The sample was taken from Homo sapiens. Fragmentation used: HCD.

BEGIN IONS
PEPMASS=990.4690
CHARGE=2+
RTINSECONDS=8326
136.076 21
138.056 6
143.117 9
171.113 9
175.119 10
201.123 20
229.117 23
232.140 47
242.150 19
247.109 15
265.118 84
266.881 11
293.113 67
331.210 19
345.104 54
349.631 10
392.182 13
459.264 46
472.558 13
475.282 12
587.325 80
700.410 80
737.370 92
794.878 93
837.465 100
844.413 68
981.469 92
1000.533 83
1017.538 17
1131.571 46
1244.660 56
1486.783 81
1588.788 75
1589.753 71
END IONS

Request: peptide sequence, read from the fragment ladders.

The precursor appears at m/z 990.4690 with charge 2+; its neutral mass is 1978.923 Da.

y series (read from the C-terminus; start 19.018, water plus a proton):
y1 175.119: +156.101 = R
y2 232.140: +57.021 = G
y3 331.210: +99.070 = V
y4 459.264: +128.054 = Q
y5 587.325: +128.061 = Q
y6 700.410: +113.085 = L/I
y7 837.465: +137.055 = H
y8 1000.533: +163.068 = Y
y9 1131.571: +131.038 = M
y10 1244.660: +113.089 = L/I
Between the last y ion and the whole peptide (MH+): 735.27 = a gap (residues unknown)

b series, N-terminal end first, starting from the mass of a proton (1.007):
b2 293.113: +292.106 = a mass that would fit E + Y
b3 392.182: +99.069 = V

The complement of y 1244.660 lies 344.10 from b 392.182: a gap (residues unknown)

Partial sequence: <292.106>V<344.10>LMYHLQQVGR. Leu and Ile weigh the same, so both are written L.

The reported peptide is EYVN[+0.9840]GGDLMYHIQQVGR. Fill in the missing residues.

EY weighs 292.106, for the gap of 292.106.
N[+0.9840]GGD weighs 344.097, for the gap of 344.10.
The peptide's calculated mass is 1978.921 Da.

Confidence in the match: 99%
Peak identities:
m/z 175.12: y1+
m/z 232.14: y2+
m/z 331.21: y3+
m/z 459.26: y4+
m/z 587.33: y5+
m/z 700.41: y6+
m/z 837.47: y7+
m/z 1000.53: y8+
m/z 1131.57: y9+
m/z 1244.66: y10+
m/z 737.37: y13++
m/z 794.88: y14++
m/z 844.41: y15++
m/z 293.11: b2+
m/z 392.18: b3+
m/z 265.12: a2+
m/z 981.47: precursor-H2O++
m/z 201.12: int. DL-CO
m/z 229.12: int. DL
m/z 242.15: int. IQ
m/z 345.10: int. N[+0.9840]GGD
m/z 136.08: imm(Y)